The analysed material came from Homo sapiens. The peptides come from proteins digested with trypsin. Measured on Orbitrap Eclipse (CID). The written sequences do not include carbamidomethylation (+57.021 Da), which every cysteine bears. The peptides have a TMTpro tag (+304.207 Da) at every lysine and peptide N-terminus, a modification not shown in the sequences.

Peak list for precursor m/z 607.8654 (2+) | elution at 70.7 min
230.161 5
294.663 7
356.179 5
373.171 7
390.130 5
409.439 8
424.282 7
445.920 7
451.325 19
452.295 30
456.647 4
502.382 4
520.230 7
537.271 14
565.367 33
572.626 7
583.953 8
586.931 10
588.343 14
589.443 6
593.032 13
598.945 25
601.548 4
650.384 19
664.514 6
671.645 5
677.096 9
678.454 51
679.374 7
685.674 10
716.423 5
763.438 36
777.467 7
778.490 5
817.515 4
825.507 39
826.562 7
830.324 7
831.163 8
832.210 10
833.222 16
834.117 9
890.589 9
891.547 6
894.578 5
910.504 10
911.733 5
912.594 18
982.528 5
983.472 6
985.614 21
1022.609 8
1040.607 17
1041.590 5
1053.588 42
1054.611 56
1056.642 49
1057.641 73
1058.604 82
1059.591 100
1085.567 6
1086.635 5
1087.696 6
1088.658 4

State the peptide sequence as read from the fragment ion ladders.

A neutral mass of 1213.716 Da follows from the precursor at m/z 607.8654 with charge 2+.

In the b series, reading runs from the N-terminus and begins at a proton (1.007):
b1 452.295: +451.288 = F with the terminal +304.21
b2 565.367: +113.072 = L/I
b3 678.454: +113.087 = L/I
b4 825.507: +147.053 = F
b6 1040.607: +215.100 = a mass that would fit N + T, or Q + S
Difference between MH+ less water and the last b ion: 156.11 = R

Sequence with mass gaps: FLLF(215.100 Da)R. L = Leu or Ile.

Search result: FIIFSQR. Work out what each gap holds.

SQ accounts for the 215.100 gap (calc. 215.091).
The peptide's calculated mass is 1213.714 Da.

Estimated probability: 0.99
Identified fragments:
678.45  b3+
825.51  b4+
763.44  y6+
565.37  b2+
452.30  b1+
650.38  y5+
1040.61  b6+
537.27  y4+
1022.61  b6-H2O+
424.28  a1+
373.17  y3-NH3+